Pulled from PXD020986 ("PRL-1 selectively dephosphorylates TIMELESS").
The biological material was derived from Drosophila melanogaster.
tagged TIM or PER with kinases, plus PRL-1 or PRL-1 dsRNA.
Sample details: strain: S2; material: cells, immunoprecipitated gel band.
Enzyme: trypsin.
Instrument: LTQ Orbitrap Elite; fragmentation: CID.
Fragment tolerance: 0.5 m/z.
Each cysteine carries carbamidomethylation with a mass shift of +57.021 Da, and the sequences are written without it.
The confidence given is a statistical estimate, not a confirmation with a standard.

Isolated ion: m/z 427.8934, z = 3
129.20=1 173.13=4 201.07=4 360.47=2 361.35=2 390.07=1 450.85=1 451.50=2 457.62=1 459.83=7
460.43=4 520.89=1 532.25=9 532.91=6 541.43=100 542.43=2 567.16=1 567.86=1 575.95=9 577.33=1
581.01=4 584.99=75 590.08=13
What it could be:
* LSYAQVAQHHK	98%
Mods: none
Mass error: -3.3 ppm
Bond coverage: 3 of 10
Organism: Drosophila melanogaster
Precursor neutral mass: 1280.658 Da
Order taken from the database: A4-K11
Peak annotations: 459.83 is y8^2 | 541.43 is y9^2 | 361.35 is y9^3 | 584.99 is y10^2 | 201.07 is b2 | 532.25 is y4-NH3 | 575.95 is y10-H2O^2 | 173.13 is a2